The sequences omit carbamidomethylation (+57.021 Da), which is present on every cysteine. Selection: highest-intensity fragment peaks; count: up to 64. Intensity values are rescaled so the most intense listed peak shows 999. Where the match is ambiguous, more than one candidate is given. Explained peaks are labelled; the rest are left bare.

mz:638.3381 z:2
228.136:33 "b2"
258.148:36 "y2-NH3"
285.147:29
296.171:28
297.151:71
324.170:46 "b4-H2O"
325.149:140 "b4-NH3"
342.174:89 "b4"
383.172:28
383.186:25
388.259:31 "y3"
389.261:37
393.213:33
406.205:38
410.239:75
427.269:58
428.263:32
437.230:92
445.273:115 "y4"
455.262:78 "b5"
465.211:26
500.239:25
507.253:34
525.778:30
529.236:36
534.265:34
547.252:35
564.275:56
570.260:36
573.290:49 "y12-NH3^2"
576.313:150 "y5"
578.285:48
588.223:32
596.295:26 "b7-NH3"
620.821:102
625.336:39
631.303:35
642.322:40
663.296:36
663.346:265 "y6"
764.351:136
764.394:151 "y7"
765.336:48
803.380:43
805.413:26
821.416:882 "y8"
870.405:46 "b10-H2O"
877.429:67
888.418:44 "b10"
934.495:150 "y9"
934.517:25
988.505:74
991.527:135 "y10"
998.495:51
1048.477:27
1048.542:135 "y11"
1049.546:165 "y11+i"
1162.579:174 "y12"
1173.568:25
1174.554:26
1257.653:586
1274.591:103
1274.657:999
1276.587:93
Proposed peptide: LNGGLGTSMGLQK - 99%
Modifications: none
Formula: C53H94N16O18S
Matched intensity: 46%
Organism: Akkermansia muciniphila
Precursor neutral mass: 1274.662 Da
Stretches of unproven order: L11-K13

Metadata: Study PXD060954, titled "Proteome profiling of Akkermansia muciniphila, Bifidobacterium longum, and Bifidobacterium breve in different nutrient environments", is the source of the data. Species sampled: Akkermansia muciniphila ATCC BAA-835. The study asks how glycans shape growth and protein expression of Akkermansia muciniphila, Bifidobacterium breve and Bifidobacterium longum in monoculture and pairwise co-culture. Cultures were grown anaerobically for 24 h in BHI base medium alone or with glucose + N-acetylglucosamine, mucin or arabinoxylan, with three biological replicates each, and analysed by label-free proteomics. Experimental condition: strain: ATCC BAA-835; treatment: monoculture; medium: BHI base medium; material: cell pellet; time: 24 h. Digest: trypsin. Analysis was carried out on timsTOF Pro.